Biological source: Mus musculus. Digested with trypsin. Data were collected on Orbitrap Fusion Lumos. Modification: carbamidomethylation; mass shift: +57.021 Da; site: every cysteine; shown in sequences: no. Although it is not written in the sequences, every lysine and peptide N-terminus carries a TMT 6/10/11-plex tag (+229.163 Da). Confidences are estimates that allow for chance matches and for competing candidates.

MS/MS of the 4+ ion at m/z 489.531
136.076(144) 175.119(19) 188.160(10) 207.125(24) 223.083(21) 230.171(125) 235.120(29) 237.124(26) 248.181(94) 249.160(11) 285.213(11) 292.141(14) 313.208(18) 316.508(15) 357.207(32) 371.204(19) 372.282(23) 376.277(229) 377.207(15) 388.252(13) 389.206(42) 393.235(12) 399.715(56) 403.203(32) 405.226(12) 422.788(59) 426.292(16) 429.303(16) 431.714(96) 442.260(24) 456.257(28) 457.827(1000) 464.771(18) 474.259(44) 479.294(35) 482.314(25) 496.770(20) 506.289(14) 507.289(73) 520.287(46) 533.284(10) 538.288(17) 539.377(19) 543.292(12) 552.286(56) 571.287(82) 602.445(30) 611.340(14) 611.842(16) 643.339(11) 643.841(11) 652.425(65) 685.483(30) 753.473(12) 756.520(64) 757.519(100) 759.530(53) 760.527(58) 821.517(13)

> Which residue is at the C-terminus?
Lysine, K.

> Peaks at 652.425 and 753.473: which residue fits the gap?
The gap equals 101.048 and corresponds to threonine (T), which has a residue mass of 101.048.

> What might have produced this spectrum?
M[+15.9949]GHPHGLQVTYLK
Conf.: 99%

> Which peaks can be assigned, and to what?
y1 at 376.277; y3 at 652.425; y4 at 753.473; b1 at 377.207; b3 at 571.287; b5^2+ at 403.203; b6^2+ at 431.714; b8^2+ at 552.286; b3-CH4SO at 507.289; b10-H2O^2+ at 643.339; a3 at 543.292; int GHP at 292.141; int PHGL at 405.226; int PHGLQ at 533.284; imm Y at 136.076; intact tag at 230.171; b10-H2O^2+ iso1 at 643.841

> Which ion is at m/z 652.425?
Ion: y3. m/z: 652.425. Corresponds to the last 3 residues (YLK), charge 1+.

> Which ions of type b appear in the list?
b1, b3, b5, b6 and b8.